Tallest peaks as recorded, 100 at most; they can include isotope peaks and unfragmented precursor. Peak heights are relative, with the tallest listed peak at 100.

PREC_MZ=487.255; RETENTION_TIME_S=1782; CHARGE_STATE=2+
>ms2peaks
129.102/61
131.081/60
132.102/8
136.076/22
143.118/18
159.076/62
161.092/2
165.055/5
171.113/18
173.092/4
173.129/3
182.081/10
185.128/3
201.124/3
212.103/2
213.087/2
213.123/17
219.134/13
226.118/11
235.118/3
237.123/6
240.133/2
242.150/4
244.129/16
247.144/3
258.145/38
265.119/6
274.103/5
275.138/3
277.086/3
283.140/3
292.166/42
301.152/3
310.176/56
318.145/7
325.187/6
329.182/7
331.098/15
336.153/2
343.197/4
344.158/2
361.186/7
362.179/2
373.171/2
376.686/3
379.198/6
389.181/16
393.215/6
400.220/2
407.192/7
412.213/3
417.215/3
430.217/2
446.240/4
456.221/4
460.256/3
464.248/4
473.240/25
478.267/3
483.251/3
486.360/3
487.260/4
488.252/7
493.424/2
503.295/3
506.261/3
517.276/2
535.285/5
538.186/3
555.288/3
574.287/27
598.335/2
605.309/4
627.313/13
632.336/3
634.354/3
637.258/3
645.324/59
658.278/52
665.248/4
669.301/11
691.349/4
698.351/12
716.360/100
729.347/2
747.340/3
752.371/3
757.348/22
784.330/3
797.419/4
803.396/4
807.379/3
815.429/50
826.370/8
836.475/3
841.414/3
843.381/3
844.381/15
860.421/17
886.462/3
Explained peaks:
182.081 y1
310.176 y2
473.240 y3
574.287 y4
645.324 y5
716.360 y6
815.429 y7
886.462 y8
159.076 b2
258.145 b3
329.182 b4
400.220 b5
292.166 y2-H2O
627.313 y5-H2O
698.351 y6-H2O
797.419 y7-H2O
240.133 b3-H2O
483.251 b6-H2O
131.081 a2
143.118 internal AV-CO
171.113 internal AV
173.092 internal AT
226.118 internal AAT-H2O
237.123 internal TY-CO
242.150 internal AVA
244.129 internal AAT
265.119 internal TY
318.145 internal ATY-H2O
336.153 internal ATY
343.197 internal VAAT
393.215 internal TYK
407.192 internal AATY
464.248 internal ATYK
136.076 immonium Y
Putative peptide: SAVAATYKY, 99%
PTMs: none | Bonds covered: 8 of 8 | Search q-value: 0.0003 | Organism: Homo sapiens
Likely interfering peptide: RPSDSDVSL (2+, m/z 488.24): y1 132.102, y2 219.134, b4 456.221, b6 658.278, b7 757.348, b8 844.381

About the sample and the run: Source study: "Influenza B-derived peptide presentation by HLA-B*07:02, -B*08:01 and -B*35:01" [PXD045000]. The sample originates from Homo sapiens. Conditions of this sample: strain: C1R.B*35:01; material: B-lymphoblastoid cells; genotype: transfected with HLA-B*35:01; treatment: uninfected; extract: HLA class I peptides immunopurified with W6/32 antibody; fraction: pool 1. Note that the peptides were measured with no protease digestion. Acquired on Q Exactive.